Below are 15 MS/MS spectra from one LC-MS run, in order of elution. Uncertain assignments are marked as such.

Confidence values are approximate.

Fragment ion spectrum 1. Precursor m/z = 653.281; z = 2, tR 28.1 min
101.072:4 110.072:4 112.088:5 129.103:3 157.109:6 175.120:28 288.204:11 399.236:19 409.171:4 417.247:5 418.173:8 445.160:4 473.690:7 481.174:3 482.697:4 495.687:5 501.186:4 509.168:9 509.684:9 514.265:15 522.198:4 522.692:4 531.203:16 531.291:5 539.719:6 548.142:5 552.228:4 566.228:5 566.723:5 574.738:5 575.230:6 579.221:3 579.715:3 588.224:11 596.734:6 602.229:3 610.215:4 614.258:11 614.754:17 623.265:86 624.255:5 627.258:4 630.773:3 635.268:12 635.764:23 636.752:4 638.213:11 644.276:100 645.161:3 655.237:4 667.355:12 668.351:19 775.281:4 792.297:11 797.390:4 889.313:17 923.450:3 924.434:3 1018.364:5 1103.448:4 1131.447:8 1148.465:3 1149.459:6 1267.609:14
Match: LNNEEHNELR with a calcium ion in place of two protons (+37.947 Da) (unlocalised)
Assignment confidence: 0.90
Identified fragments: y1 at 175.120, y2 at 288.204, y3 at 417.247, y4 at 531.291, y5 at 668.351, y6 at 797.390, y7++ at 482.697, y8++ at 539.719, y9++ at 596.734, b4 at 509.168, b5 at 638.213, b6 at 775.281, b7 at 889.313, b7++ at 445.160, b8 at 1018.364, b8++ at 509.684, b9 at 1131.447, b9++ at 566.228, y1-H2O at 157.109, y3-H2O at 399.236, y4-NH3 at 514.265, y7-H2O++ at 473.690, y8-NH3++ at 531.203, y9-NH3++ at 588.224, a4 at 481.174, a5 at 610.215, a9 at 1103.448, precursor-H2O++ at 644.276, internal NE[Cation:Ca]EH at 548.142, immonium H at 110.072, immonium R-NH3 at 112.088

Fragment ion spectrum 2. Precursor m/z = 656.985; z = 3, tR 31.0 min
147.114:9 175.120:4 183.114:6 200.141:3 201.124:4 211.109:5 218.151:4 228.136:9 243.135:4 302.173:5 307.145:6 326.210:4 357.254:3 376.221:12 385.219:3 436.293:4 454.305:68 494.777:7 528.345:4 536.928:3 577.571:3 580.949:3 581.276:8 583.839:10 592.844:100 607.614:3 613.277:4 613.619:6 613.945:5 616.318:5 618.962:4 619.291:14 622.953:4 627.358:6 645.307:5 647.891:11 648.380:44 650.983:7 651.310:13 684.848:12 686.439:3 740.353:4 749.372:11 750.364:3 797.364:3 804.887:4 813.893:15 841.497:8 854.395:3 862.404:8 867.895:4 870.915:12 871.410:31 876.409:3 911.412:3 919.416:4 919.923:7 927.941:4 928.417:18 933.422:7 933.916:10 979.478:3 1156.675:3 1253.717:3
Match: LNN[Deamidated]EEHNELREVDGTAK
Assignment confidence: 0.98
Identified fragments: y1 at 147.114, y2 at 218.151, y4 at 376.221, y9++ at 494.777, y11++ at 616.318, y12++ at 684.848, y13++ at 749.372, y14++ at 813.893, y15++ at 871.410, y15+++ at 581.276, y16+++ at 619.291, b2 at 228.136, b13++ at 797.364, y2-NH3 at 201.124, y3-NH3 at 302.173, y14-H2O++ at 804.887, y15-H2O++ at 862.404, y16-H2O++ at 919.416, y16-NH3++ at 919.923, b2-NH3 at 211.109, a2 at 200.141, precursor-H2O+++ at 650.983, precursor-NH3+++ at 651.310, internal REV at 385.219

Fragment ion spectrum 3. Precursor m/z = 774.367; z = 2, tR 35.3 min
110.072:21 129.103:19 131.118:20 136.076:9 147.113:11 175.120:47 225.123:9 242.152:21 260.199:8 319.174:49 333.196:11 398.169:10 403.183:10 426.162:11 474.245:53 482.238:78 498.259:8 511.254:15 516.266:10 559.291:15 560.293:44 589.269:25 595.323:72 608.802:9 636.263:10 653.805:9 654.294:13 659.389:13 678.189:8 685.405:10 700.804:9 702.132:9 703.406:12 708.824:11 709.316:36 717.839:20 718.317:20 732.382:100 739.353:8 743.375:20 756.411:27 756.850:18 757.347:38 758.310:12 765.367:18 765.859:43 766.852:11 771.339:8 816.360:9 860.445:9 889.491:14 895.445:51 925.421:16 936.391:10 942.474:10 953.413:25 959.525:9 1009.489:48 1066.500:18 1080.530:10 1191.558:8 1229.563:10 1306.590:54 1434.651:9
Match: LQDE[Dehydrated]ANYHLYGSR
Assignment confidence: 0.55
Other possibilities: LQD[Dehydrated]EANYHLYGSR (0.35)
Identified fragments, taking the likeliest candidate: y1 at 175.120, y3 at 319.174, y4 at 482.238, y5 at 595.323, y6 at 732.382, y7 at 895.445, y8 at 1009.489, y9 at 1080.530, y10 at 1191.558, y11 at 1306.590, y12 at 1434.651, b2 at 242.152, b7 at 816.360, b8 at 953.413, b9 at 1066.500, b10 at 1229.563, y12-H2O++ at 708.824, y12-NH3++ at 709.316, b2-NH3 at 225.123, b6-NH3 at 636.263, b8-NH3 at 936.391, a8 at 925.421, precursor-H2O++ at 765.367, precursor-NH3++ at 765.859, internal QDE[Dehydrated]A at 426.162, immonium H at 110.072, immonium Y at 136.076

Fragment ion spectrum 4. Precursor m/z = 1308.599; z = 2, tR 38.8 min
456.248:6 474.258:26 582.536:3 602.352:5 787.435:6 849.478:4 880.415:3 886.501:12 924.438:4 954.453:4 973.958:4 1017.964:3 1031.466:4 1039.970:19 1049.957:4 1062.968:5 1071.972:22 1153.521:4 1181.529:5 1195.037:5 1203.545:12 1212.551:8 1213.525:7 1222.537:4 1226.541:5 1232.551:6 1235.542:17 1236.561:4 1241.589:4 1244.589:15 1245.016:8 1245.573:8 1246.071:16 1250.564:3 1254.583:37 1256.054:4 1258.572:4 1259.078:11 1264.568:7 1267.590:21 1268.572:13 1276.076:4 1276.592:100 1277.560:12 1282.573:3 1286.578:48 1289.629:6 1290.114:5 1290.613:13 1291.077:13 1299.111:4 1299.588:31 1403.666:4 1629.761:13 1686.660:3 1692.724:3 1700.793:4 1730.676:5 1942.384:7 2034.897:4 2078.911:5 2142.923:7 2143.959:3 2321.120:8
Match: NGGTLYYM[Oxidation]APEHLNDVNAKPTEK with a calcium ion in place of two protons (+37.947 Da); the site is not settled
Assignment confidence: 0.40
Other possibilities: none of these (0.60)
Identified fragments: y4 at 474.258, y5 at 602.352, y7 at 787.435, y8 at 886.501, y10 at 1153.521, y12 at 1403.666, y14 at 1629.761, y15 at 1700.793, b11 at 1213.525, b15 at 1730.676, b19 at 2142.923, b19++ at 1071.972, b22++ at 1235.542, y4-H2O at 456.248, b12-CH4SO at 1286.578, b19-H2O++ at 1062.968, b22-H2O++ at 1226.541, precursor-CH4SO++ at 1276.592, precursor-H2O++ at 1299.588

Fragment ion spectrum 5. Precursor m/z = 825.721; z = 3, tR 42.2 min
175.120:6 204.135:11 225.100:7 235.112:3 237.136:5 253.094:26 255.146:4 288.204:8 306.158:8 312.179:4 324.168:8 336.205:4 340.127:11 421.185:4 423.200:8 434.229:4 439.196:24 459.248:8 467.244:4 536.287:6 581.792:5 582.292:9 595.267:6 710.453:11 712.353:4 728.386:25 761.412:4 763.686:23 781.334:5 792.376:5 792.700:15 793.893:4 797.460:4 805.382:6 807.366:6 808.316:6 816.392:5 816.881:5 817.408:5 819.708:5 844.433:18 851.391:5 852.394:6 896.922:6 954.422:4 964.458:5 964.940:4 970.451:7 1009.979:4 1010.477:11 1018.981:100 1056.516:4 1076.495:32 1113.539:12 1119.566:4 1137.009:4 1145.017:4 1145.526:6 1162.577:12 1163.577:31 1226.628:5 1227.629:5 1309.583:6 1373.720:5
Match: VSHDPFAQQRPYEN[Ammonia-loss]FQNTEGK
Assignment confidence: 0.30
Other possibilities: VSHDPFAQQRPYENFQ[Ammonia-loss]NTEGK (0.25); VSHDPFAQQRPYENFQN[Ammonia-loss]TEGK (0.15); none of these (0.30)
Identified fragments, taking the likeliest candidate: y2 at 204.135, y4 at 434.229, y11 at 1309.583, y15++ at 896.922, y16++ at 970.451, y17++ at 1018.981, y18++ at 1076.495, y19++ at 1145.017, y19+++ at 763.686, y20+++ at 792.700, b3 at 324.168, b4 at 439.196, b9 at 1010.477, y7-H2O at 805.382, y14-H2O++ at 852.394, y17-H2O++ at 1009.979, b3-H2O at 306.158, b4-H2O at 421.185, precursor-H2O+++ at 819.708, internal SH at 225.100, internal HD at 253.094, internal SHD at 340.127, internal PFAQQR at 728.386, y19++ isotope at 1145.526

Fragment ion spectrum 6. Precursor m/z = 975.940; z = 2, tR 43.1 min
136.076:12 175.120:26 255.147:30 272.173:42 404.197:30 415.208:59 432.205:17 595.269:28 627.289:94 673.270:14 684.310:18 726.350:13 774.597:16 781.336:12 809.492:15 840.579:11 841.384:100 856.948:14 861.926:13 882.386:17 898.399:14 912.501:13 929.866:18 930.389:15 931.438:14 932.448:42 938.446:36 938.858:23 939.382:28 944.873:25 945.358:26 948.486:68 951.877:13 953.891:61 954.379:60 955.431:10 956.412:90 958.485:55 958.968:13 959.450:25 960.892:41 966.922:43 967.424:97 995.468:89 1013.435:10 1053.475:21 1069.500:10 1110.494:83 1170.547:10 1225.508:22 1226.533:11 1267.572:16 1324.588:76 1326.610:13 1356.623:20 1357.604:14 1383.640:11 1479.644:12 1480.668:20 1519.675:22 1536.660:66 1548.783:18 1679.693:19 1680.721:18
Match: SGNRPDVDDITE[Carbamidomethyl]YC[Carbamidomethyl]PR
Assignment confidence: 0.90
Identified fragments: y1 at 175.120, y2 at 272.173, y3 at 432.205, y4 at 595.269, y5 at 781.336, y6 at 882.386, y7 at 995.468, y8 at 1110.494, y10 at 1324.588, y12 at 1536.660, b4 at 415.208, b6 at 627.289, b7 at 726.350, b8 at 841.384, b9 at 956.412, b10 at 1069.500, b11 at 1170.547, b12 at 1356.623, b13 at 1519.675, b14 at 1679.693, y2-NH3 at 255.147, b9-NH3 at 939.382, precursor-NH3++ at 967.424, immonium Y at 136.076

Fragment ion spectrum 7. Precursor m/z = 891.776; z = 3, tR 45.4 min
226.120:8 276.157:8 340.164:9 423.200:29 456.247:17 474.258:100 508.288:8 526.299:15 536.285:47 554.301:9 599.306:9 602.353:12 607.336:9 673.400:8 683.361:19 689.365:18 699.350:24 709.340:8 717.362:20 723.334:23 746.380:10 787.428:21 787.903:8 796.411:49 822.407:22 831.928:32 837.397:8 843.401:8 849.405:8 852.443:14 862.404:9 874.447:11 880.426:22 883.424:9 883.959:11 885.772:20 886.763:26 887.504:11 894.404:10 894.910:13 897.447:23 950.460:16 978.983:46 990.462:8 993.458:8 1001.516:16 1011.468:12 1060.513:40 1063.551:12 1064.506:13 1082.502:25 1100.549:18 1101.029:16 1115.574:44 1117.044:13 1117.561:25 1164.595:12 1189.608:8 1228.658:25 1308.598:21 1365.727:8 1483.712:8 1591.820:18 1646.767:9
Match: KN[Ammonia-loss]GGTLYYMAPEHLNDVNAKPTEK
Assignment confidence: 0.65
Other possibilities: none of these (0.35)
Identified fragments: y2 at 276.157, y4 at 474.258, y5 at 602.353, y6 at 673.400, y7 at 787.428, y10 at 1115.574, y11 at 1228.658, y12 at 1365.727, y12++ at 683.361, y14 at 1591.820, y14++ at 796.411, y15++ at 831.928, y16++ at 897.447, y17++ at 978.983, y18++ at 1060.513, y19++ at 1117.044, b2 at 226.120, b4 at 340.164, b6 at 554.301, b7 at 717.362, b8 at 880.426, b9 at 1011.468, b10 at 1082.502, b12 at 1308.598, b13++ at 723.334, b16++ at 894.404, y4-H2O at 456.247, y14-NH3++ at 787.903, b5-H2O at 423.200, b6-H2O at 536.285, b7-H2O at 699.350, b8-H2O at 862.404, b9-H2O at 993.458, b10-H2O at 1064.506, a6 at 526.299, a7 at 689.365, precursor-H2O+++ at 885.772, b16++ isotope at 894.910

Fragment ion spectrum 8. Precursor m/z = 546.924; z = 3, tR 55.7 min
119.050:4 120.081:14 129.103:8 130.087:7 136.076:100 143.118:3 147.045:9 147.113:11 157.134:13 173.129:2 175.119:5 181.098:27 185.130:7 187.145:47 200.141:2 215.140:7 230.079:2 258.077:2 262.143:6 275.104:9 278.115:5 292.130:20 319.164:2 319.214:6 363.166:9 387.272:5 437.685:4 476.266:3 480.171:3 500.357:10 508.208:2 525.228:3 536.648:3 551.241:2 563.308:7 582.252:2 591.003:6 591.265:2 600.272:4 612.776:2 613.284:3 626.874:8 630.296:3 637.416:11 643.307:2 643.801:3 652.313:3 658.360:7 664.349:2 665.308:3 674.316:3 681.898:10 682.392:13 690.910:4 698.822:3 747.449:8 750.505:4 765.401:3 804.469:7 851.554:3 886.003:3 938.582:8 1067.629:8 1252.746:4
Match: YQAIFDNTTSLTDK, carrying a sodium ion in place of a proton (+21.982 Da) at an undetermined site
Assignment confidence: 0.90
Identified fragments: y1 at 147.113, y2 at 262.143, y4 at 476.266, y5 at 563.308, y6 at 664.349, y7 at 765.401, y10++ at 582.252, y12++ at 674.316, b2 at 292.130, b3 at 363.166, y1-H2O at 129.103, y1-NH3 at 130.087, y11-NH3++ at 630.296, y12-H2O++ at 665.308, b2-NH3 at 275.104, immonium F at 120.081, immonium Y at 136.076

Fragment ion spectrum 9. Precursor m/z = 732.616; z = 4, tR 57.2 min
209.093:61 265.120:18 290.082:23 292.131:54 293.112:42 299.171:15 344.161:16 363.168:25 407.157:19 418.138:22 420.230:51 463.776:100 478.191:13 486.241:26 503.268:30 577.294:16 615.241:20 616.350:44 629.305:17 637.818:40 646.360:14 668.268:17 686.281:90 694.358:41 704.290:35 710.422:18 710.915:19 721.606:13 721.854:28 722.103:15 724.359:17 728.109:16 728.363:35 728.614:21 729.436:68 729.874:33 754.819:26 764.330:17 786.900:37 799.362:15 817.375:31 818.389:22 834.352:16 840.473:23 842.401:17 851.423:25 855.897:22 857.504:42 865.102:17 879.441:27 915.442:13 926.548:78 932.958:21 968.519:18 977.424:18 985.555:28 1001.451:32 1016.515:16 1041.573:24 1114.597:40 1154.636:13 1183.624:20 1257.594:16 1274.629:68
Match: YQAIFDNTTSLTDKHLDPIRENLGK + a calcium ion in place of two protons (+37.947 Da) (site open)
Assignment confidence: 0.40
Other possibilities: none of these (0.60)
Identified fragments: y8 at 926.548, y8++ at 463.776, y9 at 1041.573, y11++ at 646.360, y13++ at 786.900, y23+++ at 879.441, b2 at 292.131, b3 at 363.168, b17++ at 1001.451, y22-NH3++ at 1274.629, precursor-H2O++++ at 728.109, precursor-NH3++++ at 728.363, internal FDNT at 478.191, precursor-NH3++++ isotope at 728.614

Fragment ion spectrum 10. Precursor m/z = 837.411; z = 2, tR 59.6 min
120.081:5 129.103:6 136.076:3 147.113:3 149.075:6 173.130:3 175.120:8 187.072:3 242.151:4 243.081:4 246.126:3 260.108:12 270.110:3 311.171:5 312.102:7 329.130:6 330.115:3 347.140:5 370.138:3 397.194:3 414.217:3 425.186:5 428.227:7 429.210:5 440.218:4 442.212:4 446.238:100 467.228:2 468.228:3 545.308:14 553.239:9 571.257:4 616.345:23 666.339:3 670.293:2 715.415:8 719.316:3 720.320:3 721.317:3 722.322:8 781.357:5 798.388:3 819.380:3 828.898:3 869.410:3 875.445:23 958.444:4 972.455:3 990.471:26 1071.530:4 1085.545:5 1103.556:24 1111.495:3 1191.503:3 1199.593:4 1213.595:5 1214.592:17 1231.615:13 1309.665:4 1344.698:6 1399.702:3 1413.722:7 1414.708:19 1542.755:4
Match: no peptide assigned

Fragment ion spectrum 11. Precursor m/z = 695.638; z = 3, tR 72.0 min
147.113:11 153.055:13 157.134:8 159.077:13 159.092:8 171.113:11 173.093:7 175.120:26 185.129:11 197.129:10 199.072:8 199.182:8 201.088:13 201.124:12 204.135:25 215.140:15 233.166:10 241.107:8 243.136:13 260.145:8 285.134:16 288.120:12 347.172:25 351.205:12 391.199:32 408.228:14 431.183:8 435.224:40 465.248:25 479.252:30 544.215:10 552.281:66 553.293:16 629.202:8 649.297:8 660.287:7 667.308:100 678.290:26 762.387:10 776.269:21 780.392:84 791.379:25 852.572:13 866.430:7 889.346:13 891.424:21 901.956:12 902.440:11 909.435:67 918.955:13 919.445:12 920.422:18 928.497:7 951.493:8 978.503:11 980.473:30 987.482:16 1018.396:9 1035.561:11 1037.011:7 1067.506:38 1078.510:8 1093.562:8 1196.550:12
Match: MKSS[Phospho]DFLESAELDSGGFGK
Assignment confidence: 0.55
Other possibilities: MKS[Phospho]SDFLESAELDSGGFGK (0.40)
Identified fragments, taking the likeliest candidate: y1 at 147.113, y2 at 204.135, y3 at 351.205, y4 at 408.228, y5 at 465.248, y6 at 552.281, y7 at 667.308, y8 at 780.392, y9 at 909.435, y10 at 980.473, y11 at 1067.506, y12 at 1196.550, b2 at 260.145, b5 at 629.202, b6 at 776.269, b8 at 1018.396, y4-NH3 at 391.199, y7-H2O at 649.297, y8-H2O at 762.387, y9-H2O at 891.424, b6-H3PO4 at 678.290, b7-H3PO4 at 791.379, b8-H3PO4 at 920.422, b9-H2O++ at 544.215, internal SA at 159.077, internal AE-CO at 173.093, internal AE at 201.088, internal LE-CO at 215.140, internal LE at 243.136, internal ESA at 288.120

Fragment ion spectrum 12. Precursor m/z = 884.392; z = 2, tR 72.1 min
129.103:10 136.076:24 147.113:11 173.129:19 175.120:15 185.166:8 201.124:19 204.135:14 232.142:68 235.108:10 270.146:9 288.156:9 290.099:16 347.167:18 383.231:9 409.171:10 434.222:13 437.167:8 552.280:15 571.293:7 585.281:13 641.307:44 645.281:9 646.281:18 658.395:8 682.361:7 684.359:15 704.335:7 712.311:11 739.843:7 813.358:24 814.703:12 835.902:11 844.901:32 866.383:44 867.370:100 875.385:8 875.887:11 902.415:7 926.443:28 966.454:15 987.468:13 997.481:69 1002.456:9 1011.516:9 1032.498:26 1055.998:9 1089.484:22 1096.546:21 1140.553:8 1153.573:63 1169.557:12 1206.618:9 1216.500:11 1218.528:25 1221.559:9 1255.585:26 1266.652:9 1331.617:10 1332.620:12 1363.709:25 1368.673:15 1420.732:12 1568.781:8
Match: SSDFLESAELDSGGFGK + a sodium ion in place of a proton (+21.982 Da) (site open)
Assignment confidence: 0.40
Other possibilities: none of these (0.60)
Identified fragments: y1 at 147.113, y2 at 204.135, y6 at 552.280, y10 at 1002.456, y11 at 1089.484, y12 at 1218.528, y13 at 1331.617, y14++ at 739.843, b3 at 290.099, b4 at 437.167, b11 at 1216.500, y1-H2O at 129.103, a4 at 409.171, precursor-H2O++ at 875.385, precursor-NH3++ at 875.887, y13 isotope at 1332.620

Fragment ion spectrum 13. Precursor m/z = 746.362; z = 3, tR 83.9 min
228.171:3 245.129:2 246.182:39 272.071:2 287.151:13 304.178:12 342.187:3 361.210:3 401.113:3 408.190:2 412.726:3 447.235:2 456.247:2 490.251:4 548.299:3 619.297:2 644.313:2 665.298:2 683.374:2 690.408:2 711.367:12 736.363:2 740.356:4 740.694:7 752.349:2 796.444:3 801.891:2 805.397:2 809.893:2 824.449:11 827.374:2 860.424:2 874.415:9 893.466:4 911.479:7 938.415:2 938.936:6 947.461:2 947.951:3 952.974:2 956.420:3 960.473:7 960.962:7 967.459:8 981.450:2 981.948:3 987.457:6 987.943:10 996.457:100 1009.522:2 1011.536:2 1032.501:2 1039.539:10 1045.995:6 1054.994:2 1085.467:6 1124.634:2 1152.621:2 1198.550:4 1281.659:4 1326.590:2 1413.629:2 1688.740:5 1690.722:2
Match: FRPFYLSQLEESVEEDVK plus a sodium ion in place of a proton (+21.982 Da), site not determined
Assignment confidence: 0.90
Identified fragments: y2 at 246.182, y3 at 361.210, y4 at 490.251, y5 at 619.297, y7 at 805.397, y8 at 956.420, y9 at 1085.467, y10 at 1198.550, y11 at 1326.590, y12 at 1413.629, y16++ at 967.459, b2 at 304.178, b4 at 548.299, b5 at 711.367, b6 at 824.449, b6++ at 412.726, b7 at 911.479, b7++ at 456.247, b8 at 1039.539, b9 at 1152.621, b10 at 1281.659, b13++ at 809.893, b14++ at 874.415, b15++ at 938.936, b16++ at 996.457, b17++ at 1045.995, y2-H2O at 228.171, y8-H2O at 938.415, b2-NH3 at 287.151, b7-H2O at 893.466, b7-H2O++ at 447.235, b16-H2O++ at 987.457, b16-NH3++ at 987.943, a9 at 1124.634, precursor-H2O+++ at 740.356, precursor-NH3+++ at 740.694, internal PF at 245.129

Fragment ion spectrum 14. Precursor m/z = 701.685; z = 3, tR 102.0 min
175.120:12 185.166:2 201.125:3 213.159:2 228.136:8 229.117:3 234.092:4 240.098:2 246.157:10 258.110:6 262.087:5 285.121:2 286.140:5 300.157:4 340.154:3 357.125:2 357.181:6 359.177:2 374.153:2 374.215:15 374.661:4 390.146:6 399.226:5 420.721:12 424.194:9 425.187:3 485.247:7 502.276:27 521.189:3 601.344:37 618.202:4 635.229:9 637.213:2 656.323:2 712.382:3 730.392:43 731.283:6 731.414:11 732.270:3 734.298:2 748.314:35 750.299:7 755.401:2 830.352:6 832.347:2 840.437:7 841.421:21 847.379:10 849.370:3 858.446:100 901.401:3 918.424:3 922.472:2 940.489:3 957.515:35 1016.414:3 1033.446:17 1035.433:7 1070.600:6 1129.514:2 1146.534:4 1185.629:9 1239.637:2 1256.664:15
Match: SC[Propionamide]QMNLVADLVQEVQQAR
Assignment confidence: 0.75
Other possibilities: none of these (0.25)
Identified fragments: y1 at 175.120, y2 at 246.157, y3 at 374.215, y4 at 502.276, y5 at 601.344, y6 at 730.392, y7 at 858.446, y8 at 957.515, y9 at 1070.600, y10 at 1185.629, y11 at 1256.664, b2 at 262.087, b3 at 390.146, b4 at 521.189, b5 at 635.229, b6 at 748.314, b7 at 847.379, b8 at 918.424, b9 at 1033.446, b10 at 1146.534, y4-NH3 at 485.247, y6-H2O at 712.382, y7-H2O at 840.437, y7-NH3 at 841.421, y7-H2O++ at 420.721, y8-NH3 at 940.489, y11-NH3 at 1239.637, b5-NH3 at 618.202, b6-NH3 at 731.283, b7-NH3 at 830.352, b8-NH3 at 901.401, b9-NH3 at 1016.414, b10-NH3 at 1129.514, a2 at 234.092, internal LV-CO at 185.166, internal DL-CO at 201.125, internal LV at 213.159, internal NL at 228.136, internal DL at 229.117, internal QE-H2O at 240.098, internal QE at 258.110, internal VAD at 286.140, internal ADL at 300.157, internal VQE at 357.181, internal MNL at 359.177, internal QMN at 374.153, internal LVAD at 399.226

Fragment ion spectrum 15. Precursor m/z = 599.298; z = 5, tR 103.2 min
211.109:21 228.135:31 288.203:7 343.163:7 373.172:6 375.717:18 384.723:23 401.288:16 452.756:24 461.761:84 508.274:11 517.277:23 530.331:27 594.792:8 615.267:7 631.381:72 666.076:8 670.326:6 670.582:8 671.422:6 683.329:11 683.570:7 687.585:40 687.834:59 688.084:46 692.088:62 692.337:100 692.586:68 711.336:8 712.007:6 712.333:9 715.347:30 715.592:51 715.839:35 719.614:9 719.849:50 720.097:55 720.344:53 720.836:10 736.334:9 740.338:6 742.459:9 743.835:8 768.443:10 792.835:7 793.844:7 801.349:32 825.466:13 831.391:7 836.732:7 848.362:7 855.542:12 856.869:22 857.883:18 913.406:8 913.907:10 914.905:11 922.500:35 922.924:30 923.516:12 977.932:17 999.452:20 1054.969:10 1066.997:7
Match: VQSGLDLFSMLLEQNDLEPGHTELLR, carrying a calcium ion in place of two protons (+37.947 Da) at an undetermined site
Assignment confidence: 0.40
Other possibilities: none of these (0.60)
Identified fragments: y2 at 288.203, y3 at 401.288, y4 at 530.331, y5 at 631.381, y6 at 768.443, y6++ at 384.723, y7 at 825.466, y8++ at 461.761, y18++ at 1066.997, y21+++ at 836.732, b2 at 228.135, y6-H2O++ at 375.717, y8-H2O++ at 452.756, y9-H2O++ at 517.277, b2-NH3 at 211.109, internal NDL at 343.163, internal SGLD at 373.172

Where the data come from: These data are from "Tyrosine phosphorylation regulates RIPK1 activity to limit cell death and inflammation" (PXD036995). In terms of species, the sample is from Homo sapiens. Sample conditions: strain: HEK293T; material: cells; genotype: overexpression of Flag-tagged human RIPK1; treatment: anti-Flag pull-down of Flag-RIPK1; extract: anti-Flag immunoprecipitate, in-gel tryptic digest. The protein sample was treated with trypsin for digestion. Acquisition details: instrument Orbitrap Fusion, fragmentation HCD.